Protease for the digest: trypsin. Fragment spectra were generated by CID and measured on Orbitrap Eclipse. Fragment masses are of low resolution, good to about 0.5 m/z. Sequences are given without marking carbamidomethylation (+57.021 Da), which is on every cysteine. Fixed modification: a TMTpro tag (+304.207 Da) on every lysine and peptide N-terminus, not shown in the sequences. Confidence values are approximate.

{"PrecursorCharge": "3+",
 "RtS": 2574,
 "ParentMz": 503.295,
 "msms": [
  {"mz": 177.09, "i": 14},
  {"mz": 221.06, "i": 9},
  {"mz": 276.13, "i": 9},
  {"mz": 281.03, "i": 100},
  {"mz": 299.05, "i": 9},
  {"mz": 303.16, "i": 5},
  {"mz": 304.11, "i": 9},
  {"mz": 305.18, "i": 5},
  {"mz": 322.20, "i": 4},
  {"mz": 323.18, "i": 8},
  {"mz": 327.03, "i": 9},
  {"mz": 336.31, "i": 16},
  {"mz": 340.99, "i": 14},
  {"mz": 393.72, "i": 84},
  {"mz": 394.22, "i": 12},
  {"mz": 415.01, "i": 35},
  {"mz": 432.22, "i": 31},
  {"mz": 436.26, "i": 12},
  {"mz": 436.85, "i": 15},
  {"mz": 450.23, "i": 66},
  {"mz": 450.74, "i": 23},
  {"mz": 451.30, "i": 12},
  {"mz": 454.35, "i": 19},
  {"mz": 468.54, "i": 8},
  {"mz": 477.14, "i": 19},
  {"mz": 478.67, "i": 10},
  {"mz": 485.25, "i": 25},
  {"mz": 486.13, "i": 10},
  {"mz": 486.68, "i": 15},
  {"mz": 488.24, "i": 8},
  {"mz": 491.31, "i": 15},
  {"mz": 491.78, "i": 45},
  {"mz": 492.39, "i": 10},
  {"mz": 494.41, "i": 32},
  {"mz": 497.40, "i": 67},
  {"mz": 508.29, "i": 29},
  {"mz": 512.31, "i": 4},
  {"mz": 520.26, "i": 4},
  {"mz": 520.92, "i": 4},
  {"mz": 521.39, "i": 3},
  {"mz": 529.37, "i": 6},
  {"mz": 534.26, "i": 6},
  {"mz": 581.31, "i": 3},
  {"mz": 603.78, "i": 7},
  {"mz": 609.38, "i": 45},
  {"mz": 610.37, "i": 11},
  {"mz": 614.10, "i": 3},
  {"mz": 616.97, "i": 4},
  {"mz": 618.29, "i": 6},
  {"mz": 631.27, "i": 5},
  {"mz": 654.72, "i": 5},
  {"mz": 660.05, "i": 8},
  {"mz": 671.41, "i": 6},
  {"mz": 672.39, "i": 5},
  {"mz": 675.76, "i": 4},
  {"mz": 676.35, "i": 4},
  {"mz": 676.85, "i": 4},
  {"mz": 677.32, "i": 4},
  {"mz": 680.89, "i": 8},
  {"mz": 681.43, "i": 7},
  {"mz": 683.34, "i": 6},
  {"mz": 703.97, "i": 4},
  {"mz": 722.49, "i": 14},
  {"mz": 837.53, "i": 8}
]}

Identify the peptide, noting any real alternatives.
{"TQHDLTGK": "high"}

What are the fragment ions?
336.31 -> b3^2+; 393.72 -> b4^2+; 450.23 -> b5^2+; 491.31 -> y2-NH3; 491.78 -> b6-H2O^2+; 497.40 -> prec-H2O^3+; 508.29 -> y2; 529.37 -> b7^2+; 534.26 -> b2; 609.38 -> y3; 610.37 -> y3 M+1; 671.41 -> b3; 722.49 -> y4; 837.53 -> y5

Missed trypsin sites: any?
None were missed.

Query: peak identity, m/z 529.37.
The ion observed at m/z 529.37 is b7^2+. It represents the first 7 residues (TQHDLTG), charge 2+.

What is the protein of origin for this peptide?
3-alpha-(Or 20-beta)-hydroxysteroid dehydrogenase (KY5_1543, A0A291Q4B4), residues 2 to 9.